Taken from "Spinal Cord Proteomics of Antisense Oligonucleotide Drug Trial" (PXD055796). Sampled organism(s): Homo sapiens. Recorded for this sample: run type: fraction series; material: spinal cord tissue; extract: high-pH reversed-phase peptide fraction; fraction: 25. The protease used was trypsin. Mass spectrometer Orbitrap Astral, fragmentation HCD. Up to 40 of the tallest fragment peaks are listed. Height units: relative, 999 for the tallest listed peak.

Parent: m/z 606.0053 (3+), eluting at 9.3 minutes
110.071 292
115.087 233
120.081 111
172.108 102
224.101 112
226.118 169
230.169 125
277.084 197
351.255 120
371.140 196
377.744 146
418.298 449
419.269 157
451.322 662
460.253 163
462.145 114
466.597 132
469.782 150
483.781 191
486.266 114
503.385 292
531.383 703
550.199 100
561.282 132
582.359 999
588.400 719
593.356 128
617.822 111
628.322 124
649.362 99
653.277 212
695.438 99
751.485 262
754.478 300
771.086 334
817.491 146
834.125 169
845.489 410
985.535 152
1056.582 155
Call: [+304.2071]-LLGPC[+57.0215]M[+15.9949]EIMK[+304.2071]
Confidence: 99%
Runners-up: none
Chemical formula: C67[13C]14H140N14[15N]4O21S3 | Monoisotopic mass: 1814.9954 Da | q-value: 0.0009 | Taxon: Homo sapiens
Labelled peaks: 451.32 y1; 582.36 y2; 695.44 y3; 486.27 y5++; 418.30 b1; 531.38 b2; 588.40 b3; 845.49 b5; 503.39 a2; 817.49 a5; 277.08 int(M[+15.9949]E); 462.15 int(GPC[+57.0215]M[+15.9949]); 550.20 int(C[+57.0215]M[+15.9949]EI)